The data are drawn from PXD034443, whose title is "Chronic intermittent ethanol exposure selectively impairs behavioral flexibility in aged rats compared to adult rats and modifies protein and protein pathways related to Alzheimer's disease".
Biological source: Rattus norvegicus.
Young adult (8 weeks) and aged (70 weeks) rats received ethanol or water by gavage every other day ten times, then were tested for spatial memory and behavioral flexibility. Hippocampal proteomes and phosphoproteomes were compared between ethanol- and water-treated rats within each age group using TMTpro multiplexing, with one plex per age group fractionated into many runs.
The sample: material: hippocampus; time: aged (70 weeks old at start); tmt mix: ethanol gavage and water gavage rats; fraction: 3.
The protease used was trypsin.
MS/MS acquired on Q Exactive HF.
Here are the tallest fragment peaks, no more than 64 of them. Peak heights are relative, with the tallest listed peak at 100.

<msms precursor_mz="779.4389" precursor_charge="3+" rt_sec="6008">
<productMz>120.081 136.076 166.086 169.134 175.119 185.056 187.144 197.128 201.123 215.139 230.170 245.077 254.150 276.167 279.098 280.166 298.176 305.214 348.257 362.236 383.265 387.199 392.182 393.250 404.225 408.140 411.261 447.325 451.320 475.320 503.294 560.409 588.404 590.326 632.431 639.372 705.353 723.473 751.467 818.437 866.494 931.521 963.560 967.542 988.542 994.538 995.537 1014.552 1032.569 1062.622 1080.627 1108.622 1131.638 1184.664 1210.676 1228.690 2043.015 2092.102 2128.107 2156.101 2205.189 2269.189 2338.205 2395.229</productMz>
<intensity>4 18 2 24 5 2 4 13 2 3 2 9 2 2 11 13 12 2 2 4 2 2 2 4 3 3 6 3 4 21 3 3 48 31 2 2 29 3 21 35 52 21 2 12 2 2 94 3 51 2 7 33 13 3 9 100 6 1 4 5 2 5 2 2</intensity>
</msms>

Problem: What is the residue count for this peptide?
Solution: The peptide is 18 residues long.

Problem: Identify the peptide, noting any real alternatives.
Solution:
  [TMTpro]-GLLYDEIPVTLIDSVQTR [0.99]

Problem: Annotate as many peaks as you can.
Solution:
Imm-Y	136.08
internal PV-CO	169.13
y1	175.12
internal TL-CO	187.14
internal PV	197.13
internal VT	201.12
internal TL	215.14
internal DE	245.08
y2	276.17
internal YD	279.10
internal PVT-H2O	280.17
internal PVT	298.18
whole tag	305.21
b1	362.24
y3-NH3	387.20
internal LYD	392.18
y3	404.23
internal YDE	408.14
internal IPVT	411.26
a2	447.33
b2	475.32
y4	503.29
a3	560.41
b3	588.40
y5	590.33
internal PVTLID	639.37
y6	705.35
a4	723.47
b4	751.47
y7	818.44
b5	866.49
y8	931.52
a6	967.54
b6	995.54
y9-H2O	1014.55
y9	1032.57
a7	1080.63
b7	1108.62
y10	1131.64
y11-H2O	1210.68
y11	1228.69

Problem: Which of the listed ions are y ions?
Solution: y1, y2, y3, y4, y5, y6, y7, y8, y9, y10 and y11.

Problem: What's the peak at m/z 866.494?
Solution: The peak at m/z 866.494 is the ion b5, which here means the first 5 residues (GLLYD), charge 1+.